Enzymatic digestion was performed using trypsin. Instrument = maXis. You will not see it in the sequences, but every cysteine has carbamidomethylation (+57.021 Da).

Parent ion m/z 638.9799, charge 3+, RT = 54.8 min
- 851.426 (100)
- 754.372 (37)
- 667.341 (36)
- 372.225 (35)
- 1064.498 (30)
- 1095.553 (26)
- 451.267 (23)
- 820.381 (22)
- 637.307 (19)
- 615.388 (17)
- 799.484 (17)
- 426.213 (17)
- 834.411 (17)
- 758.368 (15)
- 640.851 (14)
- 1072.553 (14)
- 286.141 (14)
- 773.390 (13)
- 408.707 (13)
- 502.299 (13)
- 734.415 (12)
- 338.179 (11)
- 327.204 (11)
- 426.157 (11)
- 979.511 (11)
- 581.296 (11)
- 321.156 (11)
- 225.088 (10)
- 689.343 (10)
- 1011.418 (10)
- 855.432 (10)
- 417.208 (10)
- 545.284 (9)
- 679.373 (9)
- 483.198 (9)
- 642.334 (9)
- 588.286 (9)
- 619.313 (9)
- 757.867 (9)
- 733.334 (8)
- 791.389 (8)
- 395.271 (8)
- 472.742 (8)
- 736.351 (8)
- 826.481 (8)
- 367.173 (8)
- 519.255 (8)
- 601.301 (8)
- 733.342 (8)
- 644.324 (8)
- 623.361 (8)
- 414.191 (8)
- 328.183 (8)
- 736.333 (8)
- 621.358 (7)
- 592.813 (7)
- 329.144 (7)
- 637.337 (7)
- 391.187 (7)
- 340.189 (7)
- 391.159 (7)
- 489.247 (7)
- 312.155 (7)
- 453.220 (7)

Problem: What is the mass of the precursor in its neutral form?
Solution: That works out to 1913.918 Da: (m/z − 1.00728) × 3.

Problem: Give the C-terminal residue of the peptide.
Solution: Arginine, symbol R.

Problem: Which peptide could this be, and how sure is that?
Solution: MGFFLHSPFPSSEIYR
Confidence in the match: 99%
Could also be: none in contention

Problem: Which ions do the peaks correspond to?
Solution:
ion	m/z
y2	338.179
y3	451.267
y5	667.341
y6	754.372
y7	851.426
y7++	426.213
y9	1095.553
b4	483.198
b6	733.342
b6++	367.173
b7	820.381
b9	1064.498
y2-NH3	321.156
y6-H2O	736.351
y7-NH3	834.411
y7-H2O++	417.208
y14-NH3++	855.432
internal FFLH	545.284

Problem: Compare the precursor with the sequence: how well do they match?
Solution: Since the calculated m/z is 638.9784, the error works out to +2.3 ppm.

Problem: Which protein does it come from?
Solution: Probable alpha,alpha-trehalose-phosphate synthase [UDP-forming] 7 (TPS7, Q9LMI0), residues 223 to 238.